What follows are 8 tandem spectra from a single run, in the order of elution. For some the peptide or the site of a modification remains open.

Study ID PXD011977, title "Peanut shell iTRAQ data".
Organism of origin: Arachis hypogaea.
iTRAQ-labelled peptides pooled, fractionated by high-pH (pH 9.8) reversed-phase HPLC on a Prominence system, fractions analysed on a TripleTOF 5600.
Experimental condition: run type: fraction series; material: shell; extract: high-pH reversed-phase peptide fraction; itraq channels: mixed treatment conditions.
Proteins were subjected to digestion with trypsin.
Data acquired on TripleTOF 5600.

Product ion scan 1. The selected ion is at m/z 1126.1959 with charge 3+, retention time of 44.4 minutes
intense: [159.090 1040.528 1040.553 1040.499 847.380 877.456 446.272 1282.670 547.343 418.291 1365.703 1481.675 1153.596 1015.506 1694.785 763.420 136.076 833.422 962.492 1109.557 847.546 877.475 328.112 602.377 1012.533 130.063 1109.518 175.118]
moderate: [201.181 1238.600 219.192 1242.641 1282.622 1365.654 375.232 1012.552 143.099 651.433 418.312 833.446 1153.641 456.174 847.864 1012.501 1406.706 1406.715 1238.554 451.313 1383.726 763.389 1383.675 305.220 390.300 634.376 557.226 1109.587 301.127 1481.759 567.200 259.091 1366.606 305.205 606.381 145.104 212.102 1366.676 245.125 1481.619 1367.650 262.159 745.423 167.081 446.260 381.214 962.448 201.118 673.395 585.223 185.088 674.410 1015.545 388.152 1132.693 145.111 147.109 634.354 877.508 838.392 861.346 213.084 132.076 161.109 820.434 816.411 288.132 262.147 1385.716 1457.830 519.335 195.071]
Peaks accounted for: 175.118 is y(1), 262.147 is y(2), 375.232 is y(3), 446.272 is y(4), 673.395 is y(7), 833.422 is y(8), 1109.557 is y(10), 1238.600 is y(11), 1481.675 is y(13), 847.380 is y(15)++, 418.291 is b(1), 547.343 is b(2), 634.376 is b(3), 763.420 is b(4), 820.434 is b(5), 877.456 is b(6), 1040.528 is b(7), 1153.596 is b(8), 1282.670 is b(9), 1383.675 is b(10), 245.125 is y(2)-NH3, 816.411 is y(8)-NH3, 1365.703 is b(10)-H2O, 390.300 is a(1), 519.335 is a(2), 606.381 is a(3), 212.102 is NP internal, 288.132 is TW internal, 301.127 is WN internal, 328.112 is PN[Deamidated]N[Deamidated] internal, 456.174 is PN[Deamidated]N[Deamidated]Q internal, 136.076 is imm(Y), 159.090 is imm(W)
What it could be:
- [iTRAQ8plex]-IESEGGYIETWNPN[Deamidated]N[Deamidated]QEFEC[Carbamidomethyl]AGVALSR (30%)
- [iTRAQ8plex]-IESEGGYIETWNPN[Deamidated]NQ[Deamidated]EFEC[Carbamidomethyl]AGVALSR (30%)
- [iTRAQ8plex]-LESEGGYIETWNPN[Deamidated]NQ[Deamidated]EFEC[Carbamidomethyl]AGVALSR (30%)
- [iTRAQ8plex]-IESEGGYIETWNPNNQ[Deamidated]EFEC[Carbamidomethyl]AGVALSR selected as M+1 (5%)

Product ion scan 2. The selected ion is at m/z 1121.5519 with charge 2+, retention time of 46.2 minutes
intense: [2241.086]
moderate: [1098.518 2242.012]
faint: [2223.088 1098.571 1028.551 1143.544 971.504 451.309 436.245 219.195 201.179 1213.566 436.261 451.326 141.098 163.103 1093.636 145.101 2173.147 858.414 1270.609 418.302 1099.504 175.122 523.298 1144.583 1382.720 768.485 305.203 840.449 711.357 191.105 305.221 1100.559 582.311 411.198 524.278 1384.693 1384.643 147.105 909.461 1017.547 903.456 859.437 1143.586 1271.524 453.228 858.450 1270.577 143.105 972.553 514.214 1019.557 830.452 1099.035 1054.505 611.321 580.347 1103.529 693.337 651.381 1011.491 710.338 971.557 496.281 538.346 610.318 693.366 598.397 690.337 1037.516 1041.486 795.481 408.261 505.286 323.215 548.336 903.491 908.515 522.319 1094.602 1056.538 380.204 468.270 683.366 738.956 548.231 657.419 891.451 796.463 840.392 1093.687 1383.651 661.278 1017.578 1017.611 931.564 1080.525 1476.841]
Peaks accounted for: 175.122 is y(1), 453.228 is y(3), 710.338 is y(5), 1011.491 is y(8), 1098.518 is y(9), 1213.566 is y(10), 1270.577 is y(11), 1383.651 is y(12), 610.318 is b(3), 711.357 is b(4), 858.450 is b(5), 971.504 is b(6), 1028.551 is b(7), 1143.586 is b(8), 1080.525 is y(9)-H2O, 693.366 is b(4)-H2O, 582.311 is a(3), 2241.086 is precursor, 611.321 is b(3) isotope, 1144.583 is b(8) isotope, 1384.643 is y(12) isotope
What it could be:
- [iTRAQ8plex]-M[Oxidation]ASTFIGN[Deamidated]STSIQEMFR selected as M+1 (85%)
- anything else (15%)
Theoretical neutral mass: 2240.0760 Da; Intensity explained: 45%

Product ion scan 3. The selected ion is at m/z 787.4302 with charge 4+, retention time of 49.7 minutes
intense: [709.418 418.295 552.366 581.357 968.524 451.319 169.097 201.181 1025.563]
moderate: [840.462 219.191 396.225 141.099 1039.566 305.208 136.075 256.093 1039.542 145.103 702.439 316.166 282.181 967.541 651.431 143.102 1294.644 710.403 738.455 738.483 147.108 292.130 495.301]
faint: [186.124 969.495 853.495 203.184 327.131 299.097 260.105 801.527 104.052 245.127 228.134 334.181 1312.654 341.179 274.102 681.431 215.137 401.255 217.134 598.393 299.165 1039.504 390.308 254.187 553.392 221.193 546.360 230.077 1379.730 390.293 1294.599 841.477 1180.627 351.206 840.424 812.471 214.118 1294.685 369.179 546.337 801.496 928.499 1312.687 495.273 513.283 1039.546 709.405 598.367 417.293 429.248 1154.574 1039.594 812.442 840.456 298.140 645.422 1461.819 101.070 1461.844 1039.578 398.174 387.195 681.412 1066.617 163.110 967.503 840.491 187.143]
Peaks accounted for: 451.319 is y(1), 552.366 is y(2), 651.431 is y(3), 738.455 is y(4), 853.495 is y(5), 967.541 is y(6), 1066.617 is y(7), 1180.627 is y(8), 1461.819 is y(11), 418.295 is b(1), 581.357 is b(2), 709.418 is b(3), 840.456 is b(4), 968.524 is b(5), 1039.546 is b(6), 1154.574 is b(7), 1312.654 is b(9), 1294.644 is b(9)-H2O, 390.308 is a(1), 681.431 is a(3), 169.097 is PA internal, 186.124 is NV-CO internal, 187.143 is TL-CO internal, 214.118 is NV internal, 215.137 is TL internal, 217.134 is FP-CO internal, 228.134 is IN internal, 230.077 is ND internal, 245.127 is FP internal, 256.093 is N[Deamidated]GT-H2O internal, 260.105 is QM internal, 274.102 is N[Deamidated]GT internal, 282.181 is PAI internal, 292.130 is YQ internal, 316.166 is FPA internal, 396.225 is PAIN internal, 429.248 is LFPA internal, 101.070 is imm(Q), 104.052 is imm(M), 136.075 is imm(Y)
What it could be:
- [iTRAQ8plex]-LYQMQAN[Deamidated]GTLLFPAINVNDSVTK[iTRAQ8plex] (98%)
Theoretical neutral mass: 3145.6943 Da; Intensity explained: 58%

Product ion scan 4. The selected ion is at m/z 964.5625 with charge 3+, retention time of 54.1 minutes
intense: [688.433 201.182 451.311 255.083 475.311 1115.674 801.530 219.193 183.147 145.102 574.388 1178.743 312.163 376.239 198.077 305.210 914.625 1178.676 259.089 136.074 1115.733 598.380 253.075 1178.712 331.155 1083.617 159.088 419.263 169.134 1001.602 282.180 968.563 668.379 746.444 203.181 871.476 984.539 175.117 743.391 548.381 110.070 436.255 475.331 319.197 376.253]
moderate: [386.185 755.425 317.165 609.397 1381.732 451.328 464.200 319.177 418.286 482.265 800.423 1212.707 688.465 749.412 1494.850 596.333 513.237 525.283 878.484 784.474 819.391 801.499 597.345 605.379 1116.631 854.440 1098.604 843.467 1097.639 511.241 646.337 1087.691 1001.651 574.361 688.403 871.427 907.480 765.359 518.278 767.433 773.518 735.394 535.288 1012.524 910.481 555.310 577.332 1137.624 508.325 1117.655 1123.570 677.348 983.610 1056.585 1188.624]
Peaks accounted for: 451.311 is y(1), 598.380 is y(2), 968.563 is y(6), 1178.712 is y(8), 376.253 is b(1), 475.311 is b(2), 574.388 is b(3), 688.433 is b(4), 801.499 is b(5), 1001.602 is b(7), 1115.674 is b(8), 1212.707 is b(9), 784.474 is b(5)-NH3, 983.610 is b(7)-H2O, 1097.639 is b(8)-H2O, 1494.850 is b(12)-H2O, 305.210 is intact tag
What it could be:
- [iTRAQ8plex]-AVVNIISNPVNSTVPIAAEVFK[iTRAQ8plex] selected as M+1 (60%)
- [iTRAQ8plex]-AVVNIISNPVN[Deamidated]STVPIAAEVFK[iTRAQ8plex] (35%)
A deamidated peptide is hard to tell from a heavier isotope of the unmodified one.

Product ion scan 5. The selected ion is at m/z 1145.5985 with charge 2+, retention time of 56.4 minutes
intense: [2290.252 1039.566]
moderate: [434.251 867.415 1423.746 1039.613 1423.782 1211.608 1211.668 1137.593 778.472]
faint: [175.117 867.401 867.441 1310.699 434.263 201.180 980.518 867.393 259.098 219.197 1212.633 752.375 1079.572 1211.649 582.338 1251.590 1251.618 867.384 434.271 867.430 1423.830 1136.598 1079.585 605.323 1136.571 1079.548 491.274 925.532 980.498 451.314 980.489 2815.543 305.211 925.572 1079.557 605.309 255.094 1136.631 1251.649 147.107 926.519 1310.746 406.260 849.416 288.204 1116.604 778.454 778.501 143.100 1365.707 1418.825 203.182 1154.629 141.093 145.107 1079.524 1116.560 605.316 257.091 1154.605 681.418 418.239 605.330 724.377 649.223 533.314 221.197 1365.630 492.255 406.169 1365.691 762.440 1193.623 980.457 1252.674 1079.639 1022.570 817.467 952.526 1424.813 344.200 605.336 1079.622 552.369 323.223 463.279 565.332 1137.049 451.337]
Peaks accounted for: 175.117 is y(1), 288.204 is y(2), 582.338 is y(4), 681.418 is y(5), 778.454 is y(6), 925.532 is y(7), 1039.566 is y(8), 1154.605 is y(9), 1211.608 is y(10), 1310.699 is y(11), 1423.782 is y(12), 434.251 is b(1), 491.274 is b(2), 605.323 is b(3), 752.375 is b(4), 867.415 is b(5), 980.498 is b(6), 1079.572 is b(7), 1136.598 is b(8), 1251.618 is b(9), 418.239 is y(3)-NH3, 1137.593 is y(9)-NH3, 849.416 is b(5)-H2O, 406.260 is a(1), 463.279 is a(2), 344.200 is FPV internal, 305.211 is intact tag
What it could be:
- [iTRAQ8plex]-EGNFDLVGN[Deamidated]NFPVFFIR (99%)
Theoretical neutral mass: 2289.1737 Da; Intensity explained: 34%

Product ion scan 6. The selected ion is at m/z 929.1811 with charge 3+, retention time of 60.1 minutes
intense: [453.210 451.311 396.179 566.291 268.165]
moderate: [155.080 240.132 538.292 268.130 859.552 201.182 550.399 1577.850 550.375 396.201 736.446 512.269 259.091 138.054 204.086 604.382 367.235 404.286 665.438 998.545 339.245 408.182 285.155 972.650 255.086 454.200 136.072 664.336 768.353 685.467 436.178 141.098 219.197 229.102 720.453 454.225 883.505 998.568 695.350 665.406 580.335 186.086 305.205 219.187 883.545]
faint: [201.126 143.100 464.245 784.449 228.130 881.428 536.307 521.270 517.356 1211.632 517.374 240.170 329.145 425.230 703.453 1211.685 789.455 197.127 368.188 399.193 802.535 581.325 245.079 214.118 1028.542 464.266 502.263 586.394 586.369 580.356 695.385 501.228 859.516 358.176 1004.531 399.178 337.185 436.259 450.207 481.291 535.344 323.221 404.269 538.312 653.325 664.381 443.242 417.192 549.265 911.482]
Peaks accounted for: 451.311 is y(1), 784.449 is y(4), 883.505 is y(5), 404.286 is b(1), 517.374 is b(2), 703.453 is b(4), 802.535 is b(5), 859.552 is b(6), 972.650 is b(7), 581.325 is y(2)-NH3, 720.453 is y(4)-CH4SO, 586.394 is b(3)-H2O, 685.467 is b(4)-H2O
What it could be:
- [iTRAQ8plex]-VLSVVGLLQ[Deamidated]DEVDPMVSVM[Oxidation]K[iTRAQ8plex] selected as M+2 (45%)
- [iTRAQ8plex]-VLSVVGLLQDEVDPMVSVM[Oxidation]K[iTRAQ8plex] selected as M+3 (20%)
- anything else (35%)
A deamidated peptide is hard to tell from a heavier isotope of the unmodified one.

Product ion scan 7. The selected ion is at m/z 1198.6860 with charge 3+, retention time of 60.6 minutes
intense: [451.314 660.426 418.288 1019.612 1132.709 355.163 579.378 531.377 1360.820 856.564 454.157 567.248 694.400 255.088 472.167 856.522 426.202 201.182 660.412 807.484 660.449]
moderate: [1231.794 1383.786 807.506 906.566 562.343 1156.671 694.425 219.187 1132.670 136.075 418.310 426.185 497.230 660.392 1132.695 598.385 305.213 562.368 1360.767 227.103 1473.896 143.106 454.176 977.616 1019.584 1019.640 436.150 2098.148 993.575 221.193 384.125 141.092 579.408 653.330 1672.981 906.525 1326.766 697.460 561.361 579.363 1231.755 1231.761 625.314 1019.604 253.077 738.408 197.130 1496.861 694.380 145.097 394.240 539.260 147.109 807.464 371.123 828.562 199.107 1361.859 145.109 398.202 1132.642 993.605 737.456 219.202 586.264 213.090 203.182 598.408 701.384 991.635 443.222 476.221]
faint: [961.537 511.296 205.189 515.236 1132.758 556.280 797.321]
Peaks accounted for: 451.314 is y(1), 579.378 is y(2), 694.400 is y(3), 807.484 is y(4), 906.566 is y(5), 993.575 is y(6), 1156.671 is y(7), 1326.766 is y(9), 1383.786 is y(10), 1496.861 is y(11), 961.537 is y(15)++, 531.377 is b(2), 660.426 is b(3), 1019.604 is b(6), 1132.695 is b(7), 1231.761 is b(8), 1360.820 is b(9), 1473.896 is b(10), 1672.981 is b(12), 2098.148 is b(16), 562.343 is y(2)-NH3, 1360.767 is y(22)-H2O++, 355.163 is PEQ internal, 426.202 is QAPE internal, 701.384 is PVYLVE internal, 136.075 is imm(Y), 305.213 is intact tag
What it could be:
- [iTRAQ8plex]-LLEPVYLVEIQAPEQALGGIYSVLN[Deamidated]QK[iTRAQ8plex] (99%)
Theoretical neutral mass: 3593.0218 Da; Intensity explained: 37%

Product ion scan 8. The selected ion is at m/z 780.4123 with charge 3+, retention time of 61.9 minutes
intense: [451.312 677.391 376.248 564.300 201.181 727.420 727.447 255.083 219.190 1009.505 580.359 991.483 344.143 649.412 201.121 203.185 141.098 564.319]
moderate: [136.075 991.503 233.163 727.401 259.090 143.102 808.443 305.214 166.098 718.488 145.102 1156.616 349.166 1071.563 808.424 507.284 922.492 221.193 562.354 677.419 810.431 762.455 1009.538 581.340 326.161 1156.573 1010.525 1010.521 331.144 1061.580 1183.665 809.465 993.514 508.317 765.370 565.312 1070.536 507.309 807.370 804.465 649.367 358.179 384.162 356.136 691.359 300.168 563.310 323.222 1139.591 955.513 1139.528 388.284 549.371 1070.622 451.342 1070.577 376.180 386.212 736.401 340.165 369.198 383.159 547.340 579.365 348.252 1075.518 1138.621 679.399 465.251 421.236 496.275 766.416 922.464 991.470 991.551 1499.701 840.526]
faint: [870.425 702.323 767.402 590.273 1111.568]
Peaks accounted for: 451.312 is y(1), 580.359 is y(2), 727.420 is y(3), 840.526 is y(4), 1070.577 is y(6), 1183.665 is y(7), 376.248 is b(1), 507.284 is b(2), 564.319 is b(3), 677.391 is b(4), 808.443 is b(5), 922.492 is b(6), 1009.505 is b(7), 1156.573 is b(8), 1499.701 is b(11), 562.354 is y(2)-H2O, 991.503 is b(7)-H2O, 1139.528 is b(8)-NH3, 348.252 is a(1), 344.143 is IN[Deamidated]D internal
What it could be:
- [iTRAQ8plex]-AMGIMNSFIN[Deamidated]DIFEK[iTRAQ8plex] (95%)
Theoretical neutral mass: 2338.2163 Da; Intensity explained: 31%